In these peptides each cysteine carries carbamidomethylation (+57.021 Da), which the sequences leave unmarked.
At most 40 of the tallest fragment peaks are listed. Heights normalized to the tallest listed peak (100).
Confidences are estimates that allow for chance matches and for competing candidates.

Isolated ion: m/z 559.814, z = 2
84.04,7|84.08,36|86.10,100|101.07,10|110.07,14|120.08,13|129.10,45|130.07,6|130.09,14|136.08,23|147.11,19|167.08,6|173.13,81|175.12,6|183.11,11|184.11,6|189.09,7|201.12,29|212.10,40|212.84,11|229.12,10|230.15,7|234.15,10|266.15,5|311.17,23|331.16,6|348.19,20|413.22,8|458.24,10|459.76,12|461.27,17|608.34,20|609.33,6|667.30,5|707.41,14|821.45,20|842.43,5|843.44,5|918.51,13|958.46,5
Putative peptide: TVPNVFINSK (almost certain)
Chemical formula: C51H83N13O15
Matched intensity: 79%
Bonds covered: 8 of 9
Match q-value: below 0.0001
Protein's organism: Dreissena polymorpha
Residues whose order the peaks leave open: T1-V2
Peak assignments: 86.10 (imm L/I), 173.13 (a2), 129.10 (y1-H2O), 212.10 (PN internal), 84.08 (imm K-NH3), 201.12 (b2), 311.17 (VPN internal), 608.34 (y5), 348.19 (y3), 821.45 (y7), 147.11 (y1), 461.27 (y4), 707.41 (y6), 130.09 (y1-NH3), 918.51 (y8), 120.08 (imm F), 459.76 (y8^2+), 183.11 (b2-H2O), 458.24 (PNVF internal), 234.15 (y2), 184.11 (PN-CO internal), 331.16 (y3-NH3)

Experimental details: Sample origin: Dreissena polymorpha. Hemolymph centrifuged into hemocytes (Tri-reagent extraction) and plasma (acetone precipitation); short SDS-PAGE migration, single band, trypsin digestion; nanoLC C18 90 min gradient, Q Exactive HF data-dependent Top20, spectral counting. Digest: trypsin. Data were collected on Q Exactive HF.